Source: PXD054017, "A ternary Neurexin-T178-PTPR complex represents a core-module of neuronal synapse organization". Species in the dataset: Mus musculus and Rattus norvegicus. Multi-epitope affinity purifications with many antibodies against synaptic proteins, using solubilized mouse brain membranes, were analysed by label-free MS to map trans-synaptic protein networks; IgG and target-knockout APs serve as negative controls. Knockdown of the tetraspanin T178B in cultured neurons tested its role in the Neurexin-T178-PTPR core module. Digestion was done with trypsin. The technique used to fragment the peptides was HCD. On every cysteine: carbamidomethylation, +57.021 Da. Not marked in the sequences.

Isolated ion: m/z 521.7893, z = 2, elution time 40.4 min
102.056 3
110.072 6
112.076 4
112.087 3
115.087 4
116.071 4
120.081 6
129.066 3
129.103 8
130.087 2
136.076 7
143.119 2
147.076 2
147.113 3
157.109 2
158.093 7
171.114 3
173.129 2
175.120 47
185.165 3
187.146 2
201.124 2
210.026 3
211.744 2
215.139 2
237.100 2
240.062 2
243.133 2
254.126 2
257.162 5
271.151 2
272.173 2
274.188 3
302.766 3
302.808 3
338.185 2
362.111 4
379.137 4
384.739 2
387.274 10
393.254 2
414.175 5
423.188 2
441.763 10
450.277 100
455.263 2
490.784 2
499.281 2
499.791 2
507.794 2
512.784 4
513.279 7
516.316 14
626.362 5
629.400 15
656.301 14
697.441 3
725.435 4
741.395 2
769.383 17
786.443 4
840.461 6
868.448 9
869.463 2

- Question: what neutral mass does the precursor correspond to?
  1041.564 Da; that is (m/z − 1.00728) times 2.

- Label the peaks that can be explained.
  102.056 is imm(E) | 112.087 is imm(R-NH3) | 157.109 is y1-H2O | 158.093 is y1-NH3 | 175.120 is y1 | 215.139 is IE-CO internal | 240.062 is b2-H2O | 243.133 is IE internal | 257.162 is y2-NH3 | 271.151 is NR internal | 274.188 is y2 | 384.739 is y6-NH3++ | 387.274 is y3 | 393.254 is y6++ | 414.175 is b3 | 441.763 is y7-NH3++ | 450.277 is y7++ | 512.784 is prec-H2O++ | 513.279 is prec-NH3++ | 516.316 is y4 | 629.400 is y5 | 656.301 is b5 | 741.395 is a6 | 769.383 is b6 | 840.461 is a7 | 868.448 is b7

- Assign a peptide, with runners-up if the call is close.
  [Formyl]-DNRIELVR - fairly high, 85%